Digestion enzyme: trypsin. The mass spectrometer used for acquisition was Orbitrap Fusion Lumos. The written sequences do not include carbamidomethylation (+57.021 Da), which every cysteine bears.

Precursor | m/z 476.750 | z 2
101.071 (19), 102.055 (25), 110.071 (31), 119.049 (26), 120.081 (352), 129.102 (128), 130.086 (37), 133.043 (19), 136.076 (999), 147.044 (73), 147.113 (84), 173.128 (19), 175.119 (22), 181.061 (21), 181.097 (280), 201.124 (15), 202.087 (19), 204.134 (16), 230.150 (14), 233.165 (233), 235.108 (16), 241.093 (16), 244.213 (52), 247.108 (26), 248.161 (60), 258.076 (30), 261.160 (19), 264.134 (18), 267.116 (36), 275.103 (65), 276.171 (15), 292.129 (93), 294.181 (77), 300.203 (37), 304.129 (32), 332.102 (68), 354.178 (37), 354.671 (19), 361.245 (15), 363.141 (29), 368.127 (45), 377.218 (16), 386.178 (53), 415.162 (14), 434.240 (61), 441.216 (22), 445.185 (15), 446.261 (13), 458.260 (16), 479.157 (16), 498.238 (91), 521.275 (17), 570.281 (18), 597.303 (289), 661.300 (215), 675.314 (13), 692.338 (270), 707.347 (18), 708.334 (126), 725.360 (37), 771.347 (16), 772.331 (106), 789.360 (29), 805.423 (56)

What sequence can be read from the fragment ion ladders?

Precursor m/z 476.750 at 2+ works out to 951.485 Da neutral mass.

y ions read from the C-terminal end; the starting point is water plus a proton (19.018):
y1 147.113: +128.095 = K
y2 248.161: +101.048 = T
y3 361.245: +113.084 = L/I
y4 521.275: +160.030 = C(+57.02)
y6 692.338: +171.063 = a gap consistent with G + N
y7 805.423: +113.085 = L/I
From the last y ion to the whole peptide (MH+): 147.07 = F

These singly charged ions give only part of the sequence: FL[171.063]CLTK. Leu and Ile weigh the same, so both are written L.

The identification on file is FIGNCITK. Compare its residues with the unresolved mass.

Gap 171.063 -> GN (171.064)
Its calculated mass is 951.485 Da, and the precursor gives 951.485.

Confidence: 0.99
Ions assigned:
| m/z | ion |
|---|---|
| 147.113 | y(1) |
| 248.161 | y(2) |
| 361.245 | y(3) |
| 521.275 | y(4) |
| 692.338 | y(6) |
| 805.423 | y(7) |
| 261.160 | b(2) |
| 129.102 | y(1)-H2O |
| 130.086 | y(1)-NH3 |
| 230.150 | y(2)-H2O |
| 675.314 | y(6)-NH3 |
| 789.360 | b(7)-NH3 |
| 233.165 | a(2) |
| 332.102 | internal GNC |
| 445.185 | internal IGNC |
| 120.081 | immonium F |
| 133.043 | immonium C(cam) |